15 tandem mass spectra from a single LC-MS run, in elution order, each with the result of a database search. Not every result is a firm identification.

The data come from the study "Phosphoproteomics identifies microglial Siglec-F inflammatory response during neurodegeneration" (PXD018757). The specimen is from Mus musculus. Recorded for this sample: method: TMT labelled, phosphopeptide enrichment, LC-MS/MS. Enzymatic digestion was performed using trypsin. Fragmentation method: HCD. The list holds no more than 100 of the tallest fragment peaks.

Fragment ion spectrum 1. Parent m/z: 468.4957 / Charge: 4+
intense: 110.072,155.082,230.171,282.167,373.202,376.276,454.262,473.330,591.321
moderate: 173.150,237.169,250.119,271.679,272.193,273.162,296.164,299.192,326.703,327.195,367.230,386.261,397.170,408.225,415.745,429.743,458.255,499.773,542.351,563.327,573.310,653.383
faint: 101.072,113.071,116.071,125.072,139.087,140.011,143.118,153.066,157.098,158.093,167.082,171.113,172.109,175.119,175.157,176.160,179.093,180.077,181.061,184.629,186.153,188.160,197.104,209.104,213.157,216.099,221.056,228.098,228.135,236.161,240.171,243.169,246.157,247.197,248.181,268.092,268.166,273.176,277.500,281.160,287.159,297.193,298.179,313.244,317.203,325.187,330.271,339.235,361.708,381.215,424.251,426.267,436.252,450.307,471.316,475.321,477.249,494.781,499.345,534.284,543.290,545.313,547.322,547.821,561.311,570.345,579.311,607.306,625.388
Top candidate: [+229.1629]-HSHPGLGTSQS[+79.9663]PK[+229.1629]
Chance of being right: 0.75
Other contenders: [+229.1629]-HSHPGLGT[+79.9663]SQSPK[+229.1629] (0.20)
The doubt is over which residue is modified.
Protein: Calcium/calmodulin-dependent protein kinase type 1B (Pnck, Q9QYK9); Species: Mus musculus; Neutral mass: 1869.954 Da
Annotation for the leading candidate:
ion	m/z
y1	376.276
y2	473.330
y2²⁺	237.169
b1	367.230
b2	454.262
b3	591.321
b3²⁺	296.164
b5²⁺	373.202
b6²⁺	429.743
b7²⁺	458.255
y3-H3PO4	542.351
y3-H3PO4²⁺	271.679
b2-H2O	436.252
b3-H2O	573.310
b3-H2O²⁺	287.159
b8-H2O²⁺	499.773
b9-H2O²⁺	543.290
a1	339.235
a2	426.267
a3	563.327
GL-CO internal	143.118
PG internal	155.082
GL internal	171.113
SQ internal	216.099
GLG internal	228.135
PGL internal	268.166
PGLG internal	325.187
imm(Q)	101.072
imm(H)	110.072
tag ion	230.171

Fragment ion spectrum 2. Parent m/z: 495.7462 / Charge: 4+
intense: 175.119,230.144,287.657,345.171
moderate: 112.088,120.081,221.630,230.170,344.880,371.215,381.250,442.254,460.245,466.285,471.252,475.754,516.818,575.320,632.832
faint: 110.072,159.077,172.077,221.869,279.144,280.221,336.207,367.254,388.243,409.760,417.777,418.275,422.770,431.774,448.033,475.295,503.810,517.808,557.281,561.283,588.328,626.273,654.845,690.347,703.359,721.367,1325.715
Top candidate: [+229.1629]-K[+229.1629]SSTS[+79.9663]FDDDAGRR
Chance of being right: 0.65
Other contenders: [+229.1629]-K[+229.1629]SST[+79.9663]SFDDDAGRR (0.20); [+229.1629]-K[+229.1629]S[+79.9663]STSFDDDAGRR (0.05)
The doubt is over which residue is modified.
Protein: Protein piccolo (Pclo, Q9QYX7); Species: Mus musculus; Neutral mass: 1978.956 Da
Annotation for the leading candidate:
ion	m/z
y1	175.119
y3	388.243
y4²⁺	230.144
y5²⁺	287.657
y6²⁺	345.171
b3²⁺	381.250
b4²⁺	431.774
y3-NH3	371.215
y4-NH3	442.254
y4-NH3²⁺	221.630
y5-NH3	557.281
y5-NH3²⁺	279.144
b4-H2O²⁺	422.770
b5-H3PO4²⁺	466.285
b8-H3PO4²⁺	654.845
prec-H3PO4⁴⁺	471.252
imm(R-NH3)	112.088
imm(F)	120.081
tag ion	230.170

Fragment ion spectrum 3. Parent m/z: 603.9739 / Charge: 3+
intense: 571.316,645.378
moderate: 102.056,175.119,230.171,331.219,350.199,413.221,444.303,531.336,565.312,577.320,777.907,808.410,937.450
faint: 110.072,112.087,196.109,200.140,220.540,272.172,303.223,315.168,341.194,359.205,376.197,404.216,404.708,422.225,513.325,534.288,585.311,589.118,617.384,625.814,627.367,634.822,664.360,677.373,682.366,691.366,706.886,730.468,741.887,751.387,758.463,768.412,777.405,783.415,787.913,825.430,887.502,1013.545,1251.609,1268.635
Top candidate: [+229.1629]-TISNLEGS[+79.9663]PSRSPR
Chance of being right: 0.99
Protein: ERC protein 2 (Erc2, Q6PH08); Species: Mus musculus; Neutral mass: 1808.900 Da; Residues the ladder does not order: G7-S8, P9-R11
Annotation:
ion	m/z
y1	175.119
y2	272.172
y3	359.205
y6²⁺	350.199
b1	331.219
b2	444.303
b3	531.336
b4	645.378
b5	758.463
b6	887.502
y3-H2O	341.194
y5-NH3	585.311
y6-NH3	682.366
y7-H3PO4	768.412
y8-H3PO4	825.430
y8-H3PO4²⁺	413.221
y10-H3PO4²⁺	534.288
y12-H3PO4	1268.635
y12-H3PO4²⁺	634.822
y13-H3PO4²⁺	691.366
b3-H2O	513.325
b4-H2O	627.367
b8-H3PO4	1013.545
b11-H3PO4²⁺	677.373
a1	303.223
a4	617.384
a5	730.468
prec-H3PO4³⁺	571.316
ISN internal	315.168
imm(E)	102.056
imm(R-NH3)	112.087
tag ion	230.171

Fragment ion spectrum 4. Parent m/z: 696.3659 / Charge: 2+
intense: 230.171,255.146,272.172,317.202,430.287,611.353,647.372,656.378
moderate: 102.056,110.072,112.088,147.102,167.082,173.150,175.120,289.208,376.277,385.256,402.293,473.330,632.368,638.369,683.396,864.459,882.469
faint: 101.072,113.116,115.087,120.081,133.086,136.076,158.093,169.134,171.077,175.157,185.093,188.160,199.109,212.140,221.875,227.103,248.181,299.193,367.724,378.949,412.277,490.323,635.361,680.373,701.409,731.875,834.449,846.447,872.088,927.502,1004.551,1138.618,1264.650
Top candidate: [+229.1629]-SLPSS[+79.9663]PELPR
Chance of being right: 0.95
Protein: Dual specificity testis-specific protein kinase 1 (Tesk1, O70146); Species: Mus musculus; Neutral mass: 1390.717 Da; Residues the ladder does not order: P3-S5, P6-E7
Annotation:
ion	m/z
y1	175.120
y2	272.172
y3	385.256
y5	611.353
b1	317.202
b2	430.287
y1-NH3	158.093
y2-NH3	255.146
y6-H3PO4	680.373
y8-H3PO4	864.459
b2-H2O	412.277
b5-H3PO4	683.396
a1	289.208
a2	402.293
prec-H3PO4²⁺	647.372
PS-H2O internal	167.082
PS internal	185.093
PE-CO internal	199.109
PE internal	227.103
imm(E)	102.056
imm(R-NH3)	112.088
tag ion	230.171

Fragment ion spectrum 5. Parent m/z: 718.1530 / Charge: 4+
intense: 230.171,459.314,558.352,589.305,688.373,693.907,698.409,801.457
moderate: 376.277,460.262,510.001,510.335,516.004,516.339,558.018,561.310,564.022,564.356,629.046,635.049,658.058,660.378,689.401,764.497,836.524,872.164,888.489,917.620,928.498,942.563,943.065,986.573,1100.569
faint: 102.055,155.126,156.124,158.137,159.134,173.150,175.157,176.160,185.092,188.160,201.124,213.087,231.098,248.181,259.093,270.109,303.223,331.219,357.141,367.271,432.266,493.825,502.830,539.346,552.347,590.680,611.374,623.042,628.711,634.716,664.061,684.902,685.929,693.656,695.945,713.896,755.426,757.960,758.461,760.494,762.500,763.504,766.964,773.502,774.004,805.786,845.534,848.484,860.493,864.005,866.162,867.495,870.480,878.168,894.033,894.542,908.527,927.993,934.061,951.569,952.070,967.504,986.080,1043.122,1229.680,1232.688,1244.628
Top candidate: [+229.1629]-TEEVLSPDGSPSK[+229.1629]S[+79.9663]PSK[+229.1629]K[+229.1629]
Chance of being right: 0.80
Other contenders: [+229.1629]-TEEVLSPDGSPS[+79.9663]K[+229.1629]SPSK[+229.1629]K[+229.1629] (0.10)
The doubt is over which residue is modified.
Protein: Gamma-adducin (Add3, Q9QYB5); Species: Mus musculus; Neutral mass: 2868.583 Da
Annotation for the leading candidate:
ion	m/z
y1	376.277
y2²⁺	367.271
y4	917.620
y4²⁺	459.314
y10³⁺	590.680
b1	331.219
b2	460.262
b3	589.305
b4	688.373
b5	801.457
b6	888.489
b8	1100.569
b10	1244.628
y5-H3PO4²⁺	493.825
y8-H3PO4²⁺	764.497
y9-NH3²⁺	848.484
y10-H3PO4²⁺	836.524
y11-H3PO4²⁺	894.033
y12-H3PO4²⁺	942.563
y13-H3PO4²⁺	986.080
b6-H2O	870.480
b14-H3PO4²⁺	927.993
a1	303.223
a2	432.266
a3	561.310
a4	660.378
a6	860.493
prec-H3PO4⁴⁺	693.656
prec-NH3⁴⁺	713.896
PDG internal	270.109
SPDG internal	357.141
imm(E)	102.055
tag ion	230.171
y11-H3PO4²⁺+i	894.542
y12-H3PO4²⁺+i	943.065
y13-H3PO4²⁺+i	986.573

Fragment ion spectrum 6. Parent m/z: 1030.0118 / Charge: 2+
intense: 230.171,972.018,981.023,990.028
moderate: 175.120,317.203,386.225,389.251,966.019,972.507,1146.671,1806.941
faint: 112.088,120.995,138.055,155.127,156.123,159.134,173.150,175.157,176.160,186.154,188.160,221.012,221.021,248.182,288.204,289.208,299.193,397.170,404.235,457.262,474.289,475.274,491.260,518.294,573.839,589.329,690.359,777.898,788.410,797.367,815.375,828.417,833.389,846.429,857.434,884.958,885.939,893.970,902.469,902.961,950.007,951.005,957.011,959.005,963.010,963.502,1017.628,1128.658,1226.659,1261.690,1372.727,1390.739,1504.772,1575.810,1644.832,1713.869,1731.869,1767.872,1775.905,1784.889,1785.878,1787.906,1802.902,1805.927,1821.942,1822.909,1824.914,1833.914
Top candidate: [+229.1629]-SS[+79.9663]ANEDEAK[+229.1629]AETIR
Chance of being right: 0.85
Other contenders: [+229.1629]-S[+79.9663]SANEDEAK[+229.1629]AETIR (0.15)
The doubt is over which residue is modified.
Protein: Synapsin-2 (Syn2, Q64332); Species: Mus musculus; Neutral mass: 2058.009 Da; Residues the ladder does not order: A8-K9
Annotation for the leading candidate:
ion	m/z
y1	175.120
y2	288.204
y3	389.251
y4	518.294
y5	589.329
y7	1017.628
y8	1146.671
y8²⁺	573.839
y9	1261.690
y10	1390.739
y11	1504.772
y12	1575.810
y12²⁺	788.410
b1	317.203
y8-H2O	1128.658
y13-H3PO4	1644.832
b2-H3PO4	386.225
b3-H3PO4	457.262
b6-H3PO4	815.375
b13-H3PO4²⁺	893.970
a1	289.208
prec-H3PO4²⁺	981.023
imm(R-NH3)	112.088
tag ion	230.171

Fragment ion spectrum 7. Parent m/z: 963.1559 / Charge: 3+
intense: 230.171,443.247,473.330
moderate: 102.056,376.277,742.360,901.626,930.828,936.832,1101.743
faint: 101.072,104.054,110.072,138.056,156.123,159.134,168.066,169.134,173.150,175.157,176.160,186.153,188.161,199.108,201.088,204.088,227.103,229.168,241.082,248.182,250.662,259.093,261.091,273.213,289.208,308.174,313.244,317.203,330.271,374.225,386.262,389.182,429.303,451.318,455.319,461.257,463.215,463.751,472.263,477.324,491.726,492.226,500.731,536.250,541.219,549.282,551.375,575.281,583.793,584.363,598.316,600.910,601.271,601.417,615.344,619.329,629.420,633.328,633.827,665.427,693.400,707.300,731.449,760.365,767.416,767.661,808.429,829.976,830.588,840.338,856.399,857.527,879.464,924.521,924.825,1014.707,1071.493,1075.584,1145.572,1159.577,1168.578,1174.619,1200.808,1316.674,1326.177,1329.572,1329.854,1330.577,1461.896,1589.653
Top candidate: [+229.1629]-SGS[+79.9663]PSDNSGAEEMEVSLAK[+229.1629]PK[+229.1629]
Chance of being right: 0.90
Other contenders: [+229.1629]-SGSPS[+79.9663]DNSGAEEMEVSLAK[+229.1629]PK[+229.1629] (0.05)
The doubt is over which residue is modified.
Protein: RAC-alpha serine/threonine-protein kinase (Akt1, P31750); Species: Mus musculus; Neutral mass: 2886.446 Da; Residues the ladder does not order: P4-D6, N7-M13
Annotation for the leading candidate:
ion	m/z
y1	376.277
y2	473.330
y3	830.588
y4	901.626
y4²⁺	451.318
y5	1014.707
y6	1101.743
y6²⁺	551.375
y7	1200.808
y7²⁺	600.910
y8	1329.854
y8²⁺	665.427
b1	317.203
b2	374.225
b3	541.219
b6	840.338
y2-H2O	455.319
b3-H3PO4	443.247
b5-H2O	707.300
b6-H3PO4	742.360
b7-H3PO4	856.399
b10-H3PO4	1071.493
b12-H3PO4	1329.572
b14-H3PO4	1589.653
a1	289.208
SLAK[+229.1629] internal	629.420
imm(E)	102.056
imm(M)	104.054
tag ion	230.171
b12-H3PO4+i	1330.577

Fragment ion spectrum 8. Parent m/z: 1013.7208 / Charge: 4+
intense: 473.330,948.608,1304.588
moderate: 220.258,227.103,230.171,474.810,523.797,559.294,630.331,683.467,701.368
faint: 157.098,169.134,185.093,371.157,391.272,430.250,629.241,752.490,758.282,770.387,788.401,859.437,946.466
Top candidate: [+229.1629]-AEEAASASADGDPSGEEEEPEVTSSDTGAPVS[+79.9663]PLPK[+229.1629]
Chance of being right: 0.90
Protein: Dystrophia myotonica WD repeat-containing protein (Dmwd, Q08274); Species: Mus musculus; Neutral mass: 4050.854 Da; Residues the ladder does not order: A1-E2, A9-D12, P13-A29, P30-S32, P33-L34, P35-K36
Annotation:
ion	m/z
y2	473.330
y4	683.467
y7²⁺	523.797
b2	430.250
b3	559.294
b4	630.331
b5	701.368
b6	788.401
b7	859.437
b8	946.466
b12	1304.588
y5-H3PO4	752.490
y7-H3PO4	948.608
y7-H3PO4²⁺	474.810
b6-H2O	770.387
PS-CO internal	157.098
PS internal	185.093
EP internal	227.103
PSGE internal	371.157
PSGEEE internal	629.241
tag ion	230.171

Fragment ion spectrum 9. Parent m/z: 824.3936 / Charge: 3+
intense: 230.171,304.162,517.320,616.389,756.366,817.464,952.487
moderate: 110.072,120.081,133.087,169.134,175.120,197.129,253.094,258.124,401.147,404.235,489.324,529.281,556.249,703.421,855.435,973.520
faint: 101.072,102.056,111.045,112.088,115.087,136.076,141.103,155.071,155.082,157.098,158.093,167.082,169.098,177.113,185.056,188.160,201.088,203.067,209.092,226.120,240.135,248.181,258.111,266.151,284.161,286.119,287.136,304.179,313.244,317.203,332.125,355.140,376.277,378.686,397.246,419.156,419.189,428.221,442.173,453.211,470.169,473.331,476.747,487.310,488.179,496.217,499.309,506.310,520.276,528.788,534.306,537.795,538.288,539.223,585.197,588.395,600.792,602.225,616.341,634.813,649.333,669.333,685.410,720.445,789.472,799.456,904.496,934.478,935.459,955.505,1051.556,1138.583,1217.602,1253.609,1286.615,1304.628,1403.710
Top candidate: [+229.1629]-SSIVSNSS[+79.9663]FDSVPVSLHDER
Chance of being right: 0.95
Protein: Rap guanine nucleotide exchange factor 2 (Rapgef2, Q8CHG7); Species: Mus musculus; Neutral mass: 2470.159 Da; Residues the ladder does not order: S8-F9
Annotation:
ion	m/z
y1	175.120
y2	304.162
y3	419.189
y4	556.249
y5	669.333
y6	756.366
y6²⁺	378.686
y7	855.435
y7²⁺	428.221
y8	952.487
y8²⁺	476.747
y9	1051.556
y10	1138.583
y11	1253.609
b1	317.203
b2	404.235
b3	517.320
b4	616.389
b5	703.421
b6	817.464
b7	904.496
y1-NH3	158.093
y2-NH3	287.136
y4-NH3	539.223
y8-H2O	934.478
y8-NH3	935.459
b3-H2O	499.309
b5-H2O	685.410
b6-H2O	799.456
b8-H3PO4	973.520
a3	489.324
a4	588.395
a6	789.472
VP-CO internal	169.134
DS-H2O internal	185.056
VP internal	197.129
DS internal	203.067
HD internal	253.094
SVP-H2O internal	266.151
SVP internal	284.161
PVSL internal	397.246
SLHD internal	453.211
PVSLH internal	534.306
PVSLHD internal	649.333
imm(E)	102.056
imm(H)	110.072
imm(R-NH3)	112.088
imm(F)	120.081
tag ion	230.171

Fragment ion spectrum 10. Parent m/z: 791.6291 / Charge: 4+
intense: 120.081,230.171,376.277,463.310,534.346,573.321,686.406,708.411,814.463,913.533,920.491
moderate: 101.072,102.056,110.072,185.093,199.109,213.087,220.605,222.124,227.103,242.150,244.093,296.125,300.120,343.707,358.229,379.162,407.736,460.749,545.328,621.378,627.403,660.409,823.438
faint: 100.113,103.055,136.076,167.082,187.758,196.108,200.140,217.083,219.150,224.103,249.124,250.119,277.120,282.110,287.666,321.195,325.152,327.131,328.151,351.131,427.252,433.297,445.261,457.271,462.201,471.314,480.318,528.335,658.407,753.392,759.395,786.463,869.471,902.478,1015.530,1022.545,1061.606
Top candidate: [+229.1629]-QSQIQVFEDGADTTS[+79.9663]PETPDSSASK[+229.1629]
Chance of being right: 0.50
Other contenders: [+229.1629]-QSQIQVFEDGADTTSPET[+79.9663]PDSSASK[+229.1629] (0.30); [+229.1629]-QSQIQVFEDGADT[+79.9663]TSPETPDSSASK[+229.1629] (0.10); [+229.1629]-QSQIQVFEDGADTT[+79.9663]SPETPDSSASK[+229.1629] (0.10)
The doubt is over which residue is modified.
Protein: Dynactin subunit 1 (Dctn1, O08788); Species: Mus musculus; Neutral mass: 3162.487 Da
Annotation for the leading candidate:
ion	m/z
y1	376.277
y2	463.310
y3	534.346
y4	621.378
y5	708.411
y6	823.438
y7	920.491
y7²⁺	460.749
b1	358.229
b2	445.261
b3	573.321
b4	686.406
b5	814.463
b6	913.533
y7-H2O	902.478
b2-H2O	427.252
a3	545.328
a4	658.407
PD-CO internal	185.093
TP internal	199.109
PD internal	213.087
DT internal	217.083
PE internal	227.103
QI internal	242.150
DGA internal	244.093
FE-CO internal	249.124
FE internal	277.120
PDS-H2O internal	282.110
PDS internal	300.120
PET internal	328.151
imm(Q)	101.072
imm(E)	102.056
imm(F)	120.081
tag ion	230.171

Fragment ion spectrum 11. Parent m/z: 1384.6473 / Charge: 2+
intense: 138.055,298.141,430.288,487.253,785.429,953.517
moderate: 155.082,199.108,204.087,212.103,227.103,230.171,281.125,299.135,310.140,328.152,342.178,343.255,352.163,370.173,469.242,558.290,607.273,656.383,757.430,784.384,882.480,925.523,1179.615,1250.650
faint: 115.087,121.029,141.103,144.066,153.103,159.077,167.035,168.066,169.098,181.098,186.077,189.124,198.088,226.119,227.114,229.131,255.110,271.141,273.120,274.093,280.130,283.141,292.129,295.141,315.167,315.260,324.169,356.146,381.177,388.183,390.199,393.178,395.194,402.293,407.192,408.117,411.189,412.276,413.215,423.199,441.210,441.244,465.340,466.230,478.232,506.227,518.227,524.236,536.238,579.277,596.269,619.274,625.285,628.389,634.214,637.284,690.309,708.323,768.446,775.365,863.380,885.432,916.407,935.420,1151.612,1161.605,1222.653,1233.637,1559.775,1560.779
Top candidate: [+229.1629]-LSPEEPAPEAPET[+79.9663]PETPEAPGGSAV
Chance of being right: 0.85
Other contenders: [+229.1629]-LSPEEPAPEAPETPET[+79.9663]PEAPGGSAV (0.10)
The doubt is over which residue is modified.
Protein: TSC22 domain family protein 3 (Tsc22d3, Q9Z2S7); Species: Mus musculus; Neutral mass: 2767.280 Da; Residues the ladder does not order: P3-E4, P8-E9, P11-E15, P17-E18, G21-S23, A24-V25
Annotation for the leading candidate:
ion	m/z
y2	189.124
y5	390.199
y6	487.253
y7	558.290
y9	784.384
y10	885.432
b1	343.255
b2	430.288
b4	656.383
b5	785.429
b6	882.480
b7	953.517
b9	1179.615
b10	1250.650
y4-H2O	315.167
y6-H2O	469.242
b2-H2O	412.276
b9-H2O	1161.605
b13-H3PO4	1559.775
a1	315.260
a2	402.293
a4	628.389
a5	757.430
a7	925.523
a9	1151.612
a10	1222.653
PA-CO internal	141.103
PG internal	155.082
SA internal	159.077
PA internal	169.098
TP-H2O internal	181.098
TP internal	199.108
PGG internal	212.103
APG internal	226.119
PE internal	227.103
GGSA internal	273.120
EPA-H2O internal	280.130
APGG internal	283.141
EPA internal	298.141
PGGS internal	299.135
PET-H2O internal	310.140
PET internal	328.152
PEE internal	356.146
PGGSA internal	370.173
EPAP internal	395.194
PET[+79.9663] internal	408.117
PAPEA internal	466.230
PEEPA internal	524.236
PETPEA internal	625.285
PET[+79.9663]PE internal	634.214
tag ion	230.171
b13-H3PO4+i	1560.779

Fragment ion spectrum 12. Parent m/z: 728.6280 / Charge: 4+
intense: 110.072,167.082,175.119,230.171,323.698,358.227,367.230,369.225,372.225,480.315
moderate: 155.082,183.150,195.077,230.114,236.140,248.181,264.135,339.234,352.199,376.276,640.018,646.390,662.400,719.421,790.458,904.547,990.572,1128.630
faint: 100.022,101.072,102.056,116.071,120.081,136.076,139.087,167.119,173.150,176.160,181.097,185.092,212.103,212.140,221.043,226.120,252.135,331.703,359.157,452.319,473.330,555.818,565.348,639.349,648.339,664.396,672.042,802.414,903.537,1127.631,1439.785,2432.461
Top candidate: [+229.1629]-HLPS[+79.9663]PPLTQEM[+15.9949]DLHSIAGPPVPPR
Chance of being right: 0.98
Protein: Son of sevenless homolog 1 (Sos1, Q62245); Species: Mus musculus; Neutral mass: 2910.483 Da; Residues the ladder does not order: P3-L13, P20-V21
Annotation:
ion	m/z
y1	175.119
y3	369.225
y5	565.348
y6	662.400
y6²⁺	331.703
y7	719.421
y8	790.458
y9	903.537
y10	990.572
y11	1127.631
b1	367.230
b2	480.315
y3-NH3	352.199
b4-H3PO4	646.390
b4-H3PO4²⁺	323.698
b5-H3PO4²⁺	372.225
a1	339.234
a2	452.319
GP internal	155.082
TQ-H2O internal	212.103
AGP internal	226.120
TQ internal	230.114
GPP internal	252.135
TQE internal	359.157
imm(Q)	101.072
imm(E)	102.056
imm(H)	110.072
tag ion	230.171

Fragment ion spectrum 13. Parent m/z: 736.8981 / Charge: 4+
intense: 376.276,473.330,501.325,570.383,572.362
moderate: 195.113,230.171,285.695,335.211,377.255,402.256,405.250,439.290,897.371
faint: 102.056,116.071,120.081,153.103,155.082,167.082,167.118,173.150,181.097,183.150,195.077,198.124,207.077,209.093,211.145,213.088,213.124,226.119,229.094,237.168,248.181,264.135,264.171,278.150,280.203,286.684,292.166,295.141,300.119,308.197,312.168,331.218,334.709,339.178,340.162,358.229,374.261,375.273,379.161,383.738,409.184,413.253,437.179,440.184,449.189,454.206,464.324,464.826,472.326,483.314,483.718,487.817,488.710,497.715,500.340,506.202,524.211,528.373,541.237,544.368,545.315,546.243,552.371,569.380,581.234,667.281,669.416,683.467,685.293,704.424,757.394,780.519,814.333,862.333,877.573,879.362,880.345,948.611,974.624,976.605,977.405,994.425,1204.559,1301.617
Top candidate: [+229.1629]-TAVAPPPLPGANNSGSET[+79.9663]PPPLPPK[+229.1629]
Chance of being right: 0.50
Other contenders: [+229.1629]-TAVAPPPLPGANNSGS[+79.9663]ETPPPLPPK[+229.1629] (0.25); [+229.1629]-TAVAPPPLPGANNS[+79.9663]GSETPPPLPPK[+229.1629] (0.20)
The doubt is over which residue is modified.
Protein: WAS/WASL-interacting protein family member 3 (Wipf3, P0C7L0); Species: Mus musculus; Neutral mass: 2943.563 Da
Annotation for the leading candidate:
ion	m/z
y1	376.276
y2	473.330
y2²⁺	237.168
y3	570.383
y3²⁺	285.695
y4	683.467
y5	780.519
y6	877.573
y6²⁺	439.290
y7	974.624
y7²⁺	487.817
b1	331.218
b2	402.256
b3	501.325
b4	572.362
b5	669.416
b8	976.605
y3-H2O	552.371
b3-H2O	483.314
a2	374.261
a4	544.368
a8	948.611
PG internal	155.082
PP-CO internal	167.118
PL-CO internal	183.150
PP internal	195.113
PL internal	211.145
PGA internal	226.119
NN internal	229.094
PPP internal	292.166
PPL internal	308.197
PGAN internal	340.162
PPPL internal	405.250
PGANN internal	454.206
PGANNS internal	541.237
imm(E)	102.056
tag ion	230.171

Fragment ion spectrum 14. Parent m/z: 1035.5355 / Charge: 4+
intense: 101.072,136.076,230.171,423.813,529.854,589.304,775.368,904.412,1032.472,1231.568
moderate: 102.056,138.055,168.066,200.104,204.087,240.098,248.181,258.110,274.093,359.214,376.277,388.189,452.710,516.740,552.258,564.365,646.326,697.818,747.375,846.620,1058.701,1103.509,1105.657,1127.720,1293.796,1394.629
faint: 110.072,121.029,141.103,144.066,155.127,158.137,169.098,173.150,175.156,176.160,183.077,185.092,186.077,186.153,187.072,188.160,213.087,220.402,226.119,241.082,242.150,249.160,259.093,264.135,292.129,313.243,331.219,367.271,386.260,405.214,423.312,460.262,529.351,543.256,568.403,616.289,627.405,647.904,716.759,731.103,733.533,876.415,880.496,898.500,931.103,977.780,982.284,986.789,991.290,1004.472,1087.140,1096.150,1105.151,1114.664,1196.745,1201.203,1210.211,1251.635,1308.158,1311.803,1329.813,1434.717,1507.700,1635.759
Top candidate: [+229.1629]-ETEGEEQAQYLQVTS[+79.9663]C[+57.0215]PK[+229.1629]IPSS[+79.9663]PDLK[+229.1629]K[+229.1629]
Chance of being right: 0.50
Other contenders: [+229.1629]-ETEGEEQAQYLQVT[+79.9663]SC[+57.0215]PK[+229.1629]IPSS[+79.9663]PDLK[+229.1629]K[+229.1629] (0.35); [+229.1629]-ETEGEEQAQYLQVTSC[+57.0215]PK[+229.1629]IPS[+79.9663]S[+79.9663]PDLK[+229.1629]K[+229.1629] (0.05)
The doubt is over which residue is modified.
Protein: Potassium voltage-gated channel subfamily A member 2 (Kcna2, P63141); Species: Mus musculus; Neutral mass: 4138.113 Da
Annotation for the leading candidate:
ion	m/z
y1	376.277
y2	733.533
y2²⁺	367.271
y3	846.620
y3²⁺	423.813
y5	1058.701
y5²⁺	529.854
b1	359.214
b2	460.262
b3	589.304
b4	646.326
b5	775.368
b6	904.412
b7	1032.472
b8	1103.509
b9	1231.568
b10	1394.629
y6-H3PO4	1127.720
y6-H3PO4²⁺	564.365
y8-H3PO4	1311.803
a1	331.219
a5	747.375
a6	876.415
a7	1004.472
PS internal	185.092
EG internal	187.072
QA internal	200.104
PD internal	213.087
EQ-H2O internal	240.098
EE-H2O internal	241.082
LQ internal	242.150
EQ internal	258.110
EE internal	259.093
QY-CO internal	264.135
QY internal	292.129
QYL internal	405.214
PK[+229.1629]I internal	568.403
imm(Q)	101.072
imm(E)	102.056
imm(Y)	136.076
tag ion	230.171

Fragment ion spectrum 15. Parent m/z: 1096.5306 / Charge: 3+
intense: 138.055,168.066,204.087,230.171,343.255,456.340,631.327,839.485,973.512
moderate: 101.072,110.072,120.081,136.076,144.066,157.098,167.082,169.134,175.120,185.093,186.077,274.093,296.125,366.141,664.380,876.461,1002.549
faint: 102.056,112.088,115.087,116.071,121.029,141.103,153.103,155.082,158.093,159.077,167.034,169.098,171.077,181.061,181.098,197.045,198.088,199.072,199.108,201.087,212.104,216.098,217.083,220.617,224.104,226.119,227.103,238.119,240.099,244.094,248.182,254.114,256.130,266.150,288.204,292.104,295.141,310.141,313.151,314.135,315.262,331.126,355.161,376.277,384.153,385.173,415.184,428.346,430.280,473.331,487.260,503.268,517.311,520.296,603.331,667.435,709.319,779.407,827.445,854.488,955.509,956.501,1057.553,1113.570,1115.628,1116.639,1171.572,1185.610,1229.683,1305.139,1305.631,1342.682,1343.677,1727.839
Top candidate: [+229.1629]-LLPNGDYLNM[+15.9949]SPSEAGTAGT[+79.9663]PPDFSAALR
Chance of being right: 0.50
Other contenders: [+229.1629]-LLPNGDYLNM[+15.9949]S[+79.9663]PSEAGTAGTPPDFSAALR (0.40); [+229.1629]-LLPNGDYLNM[+15.9949]SPSEAGT[+79.9663]AGTPPDFSAALR (0.05)
The doubt is over which residue is modified.
Protein: Insulin receptor substrate 2 (Irs2, P81122); Species: Mus musculus; Neutral mass: 3286.570 Da
Annotation for the leading candidate:
ion	m/z
y1	175.120
y2	288.204
y4	430.280
y5	517.311
y6	664.380
y7	779.407
y8	876.461
y9	973.512
y9²⁺	487.260
b1	343.255
b2	456.340
b4	667.435
b6	839.485
b7	1002.549
b8	1115.628
b9	1229.683
y1-NH3	158.093
y9-H2O	955.509
y11-H3PO4	1113.570
y14-H3PO4	1342.682
a1	315.262
a2	428.346
PSE-H2O internal	296.125
PPD internal	310.141
PSE internal	314.135
PNGD internal	384.153
PSEA internal	385.173
imm(E)	102.056
imm(R-NH3)	112.088
imm(F)	120.081
imm(Y)	136.076
tag ion	230.171
b8+i	1116.639
y14-H3PO4+i	1343.677